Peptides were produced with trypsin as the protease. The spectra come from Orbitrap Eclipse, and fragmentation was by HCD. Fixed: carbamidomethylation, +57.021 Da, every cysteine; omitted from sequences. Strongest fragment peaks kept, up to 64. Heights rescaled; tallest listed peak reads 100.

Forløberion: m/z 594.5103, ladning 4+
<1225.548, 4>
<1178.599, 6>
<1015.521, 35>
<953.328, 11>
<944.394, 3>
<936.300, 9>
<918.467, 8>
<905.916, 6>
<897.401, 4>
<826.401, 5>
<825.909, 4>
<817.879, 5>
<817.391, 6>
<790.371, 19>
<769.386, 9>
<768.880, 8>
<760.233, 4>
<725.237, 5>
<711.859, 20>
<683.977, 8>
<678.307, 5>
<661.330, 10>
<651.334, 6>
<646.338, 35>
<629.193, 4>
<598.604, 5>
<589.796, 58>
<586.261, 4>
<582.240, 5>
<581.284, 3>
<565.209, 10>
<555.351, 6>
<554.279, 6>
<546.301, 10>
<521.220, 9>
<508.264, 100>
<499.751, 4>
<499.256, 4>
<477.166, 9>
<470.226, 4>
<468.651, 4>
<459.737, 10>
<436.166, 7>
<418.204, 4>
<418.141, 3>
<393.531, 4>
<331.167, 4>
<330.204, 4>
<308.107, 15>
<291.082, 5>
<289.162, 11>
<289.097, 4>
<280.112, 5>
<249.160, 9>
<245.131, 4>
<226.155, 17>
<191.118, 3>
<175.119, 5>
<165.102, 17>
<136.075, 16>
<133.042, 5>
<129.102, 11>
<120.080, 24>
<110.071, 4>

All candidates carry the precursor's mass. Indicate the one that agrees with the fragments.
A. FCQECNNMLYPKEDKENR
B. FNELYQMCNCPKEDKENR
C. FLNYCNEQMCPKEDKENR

A (FCQECNNMLYPKEDKENR). Matched b and y ions per candidate: 23 for A, 11 for B and 11 for C.

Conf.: very strong
Annotated peaks: {"508.264": "y8++", "589.796": "y9++", "1015.521": "y8", "646.338": "y10++", "120.080": "imm. F", "711.859": "y11++", "790.371": "y6", "226.155": "int(PK)", "136.075": "imm. Y", "308.107": "b2", "289.162": "y2", "953.328": "b7", "565.209": "b4", "546.301": "y4", "661.330": "y5", "459.737": "y7++", "936.300": "b7-NH3", "769.386": "y12++ isotope", "918.467": "y7", "768.880": "y12++", "436.166": "b3", "817.391": "y13-NH3++", "905.916": "y14++", "133.042": "imm. C(cam)", "175.119": "y1", "725.237": "b5", "280.112": "a2", "499.256": "y8-H2O++", "245.131": "int(ML)", "418.204": "y3", "825.909": "y13++", "470.226": "int(PKED)", "289.097": "int(CQ)", "331.167": "y5++", "499.751": "y8-NH3++", "897.401": "y14-NH3++", "393.531": "y9+++", "418.141": "int(CQE)", "581.284": "y9-NH3++"}